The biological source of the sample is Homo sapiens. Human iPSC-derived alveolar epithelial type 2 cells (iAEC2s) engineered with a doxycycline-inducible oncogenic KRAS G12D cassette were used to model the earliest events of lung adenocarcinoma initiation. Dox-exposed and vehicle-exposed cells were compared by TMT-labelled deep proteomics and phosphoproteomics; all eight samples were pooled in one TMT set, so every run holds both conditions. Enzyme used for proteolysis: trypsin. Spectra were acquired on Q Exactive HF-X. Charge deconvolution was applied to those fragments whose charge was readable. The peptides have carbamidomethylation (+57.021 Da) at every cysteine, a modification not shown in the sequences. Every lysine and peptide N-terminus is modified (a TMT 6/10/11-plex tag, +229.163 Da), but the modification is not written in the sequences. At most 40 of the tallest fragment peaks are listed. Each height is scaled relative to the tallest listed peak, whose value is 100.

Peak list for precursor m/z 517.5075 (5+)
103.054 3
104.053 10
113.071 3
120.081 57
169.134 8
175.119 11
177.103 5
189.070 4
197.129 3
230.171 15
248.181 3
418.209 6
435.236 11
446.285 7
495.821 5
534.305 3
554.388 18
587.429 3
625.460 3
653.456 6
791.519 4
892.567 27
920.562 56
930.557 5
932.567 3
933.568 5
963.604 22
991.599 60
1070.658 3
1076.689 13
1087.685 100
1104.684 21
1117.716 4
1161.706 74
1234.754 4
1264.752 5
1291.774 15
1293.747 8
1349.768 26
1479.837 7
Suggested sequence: KFGEAIGMGFPVKVPYR
Posterior probability: 99%
Also possible: none in contention
Chemical formula: C114[13C]12H198N25[15N]3O27S; Mass error: -0.2 ppm; Intensity explained: 93%; Bonds covered: 14 of 16; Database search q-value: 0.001; Protein: General transcription factor II-I (GTF2I, P78347); Location: 879-895; Protein's organism: Homo sapiens; Precursor neutral mass: 2582.501 Da; Order not shown by the fragments: F2-G3, P15-Y16
Peak identities:
| m/z | ion |
|---|---|
| 175.12 | y1 |
| 435.24 | y3 |
| 534.31 | y4 |
| 446.29 | y5 2+ |
| 495.82 | y6 2+ |
| 1087.69 | y7 |
| 1234.75 | y8 |
| 1291.77 | y9 |
| 1479.84 | y11 |
| 587.43 | b1 |
| 791.52 | b3 |
| 920.56 | b4 |
| 991.60 | b5 |
| 1104.68 | b6 |
| 1161.71 | b7 |
| 1349.77 | b9 |
| 418.21 | y3-NH3 |
| 1070.66 | y7-NH3 |
| 892.57 | a4 |
| 963.60 | a5 |
| 1076.69 | a6 |
| 169.13 | internal PV-CO |
| 189.07 | internal GM |
| 197.13 | internal PV |
| 554.39 | internal PVK |
| 653.46 | internal PVKV |
| 104.05 | immonium M |
| 120.08 | immonium F |
| 230.17 | tag ion |